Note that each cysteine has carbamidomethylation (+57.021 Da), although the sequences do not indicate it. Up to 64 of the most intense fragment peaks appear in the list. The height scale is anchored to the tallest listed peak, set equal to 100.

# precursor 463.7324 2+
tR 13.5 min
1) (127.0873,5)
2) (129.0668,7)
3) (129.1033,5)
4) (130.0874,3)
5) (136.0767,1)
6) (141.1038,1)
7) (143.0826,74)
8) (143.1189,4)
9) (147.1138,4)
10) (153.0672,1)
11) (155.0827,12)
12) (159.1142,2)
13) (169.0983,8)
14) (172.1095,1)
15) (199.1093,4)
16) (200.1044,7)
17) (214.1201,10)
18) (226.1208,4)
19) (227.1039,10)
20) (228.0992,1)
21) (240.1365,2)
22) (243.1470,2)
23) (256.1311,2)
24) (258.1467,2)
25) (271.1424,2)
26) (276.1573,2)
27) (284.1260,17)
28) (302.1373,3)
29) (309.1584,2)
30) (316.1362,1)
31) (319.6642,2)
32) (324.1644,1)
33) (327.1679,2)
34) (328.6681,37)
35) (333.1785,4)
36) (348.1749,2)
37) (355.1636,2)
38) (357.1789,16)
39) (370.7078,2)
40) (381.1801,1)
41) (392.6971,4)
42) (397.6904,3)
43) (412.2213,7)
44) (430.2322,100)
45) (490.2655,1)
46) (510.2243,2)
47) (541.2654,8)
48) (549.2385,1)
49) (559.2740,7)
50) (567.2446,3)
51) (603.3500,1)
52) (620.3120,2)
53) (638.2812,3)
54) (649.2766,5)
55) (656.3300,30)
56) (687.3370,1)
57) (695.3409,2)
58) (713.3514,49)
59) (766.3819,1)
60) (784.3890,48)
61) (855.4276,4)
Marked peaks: 147.11 y(1) +K; 276.16 y(2) +E; 333.18 y(3) +G; 430.23 y(4) +P; 559.27 y(5) +E; 656.33 y(6) +P; 328.67 y(6)^2; 713.35 y(7) +G; 357.18 y(7)^2; 784.39 y(8) +A; 392.70 y(8)^2; 855.43 y(9) +A; 143.08 b(2) +AA; 214.12 b(3) +A; 271.14 b(4) +G; 129.10 y(1)-H2O; 130.09 y(1)-NH3; 258.15 y(2)-H2O; 412.22 y(4)-H2O; 541.27 y(5)-H2O; 319.66 y(6)-H2O^2; 695.34 y(7)-H2O; 348.17 y(7)-H2O^2; 766.38 y(8)-H2O; 243.15 a(4); 127.09 internal GP-CO; 129.07 internal AG; 155.08 internal GP; 199.11 internal PE-CO; 200.10 internal AAG; 226.12 internal AGP; 227.10 internal PE; 284.13 internal GPE; 355.16 internal AGPE; 381.18 internal GPEP; 510.22 internal PEPGE
Best candidate: AAAGPEPGEK
Chance of being right: 99%
Mass error: -0.3 ppm
Matched intensity: 90%
Cleavages seen: 9 of 9
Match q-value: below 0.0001
Protein's organism: Trichoplusia ni
Measured neutral mass: 925.450 Da
Residues the ladder does not order: none

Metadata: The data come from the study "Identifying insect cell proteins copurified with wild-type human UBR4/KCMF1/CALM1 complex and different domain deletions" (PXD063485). This sample is of Trichoplusia ni origin. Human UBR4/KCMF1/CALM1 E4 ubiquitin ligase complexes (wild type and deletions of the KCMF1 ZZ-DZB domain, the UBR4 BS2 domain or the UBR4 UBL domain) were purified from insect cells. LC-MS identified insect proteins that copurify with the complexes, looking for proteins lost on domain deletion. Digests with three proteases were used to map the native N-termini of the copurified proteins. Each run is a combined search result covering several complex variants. Conditions of this sample: strain: High Five cells; material: purified recombinant human UBR4/KCMF1/CALM1 complex with copurified insect proteins; extract: HisTrap affinity and size-exclusion purification. Proteins were subjected to digestion with trypsin. The spectra come from Orbitrap Exploris 480, and fragmentation was by HCD.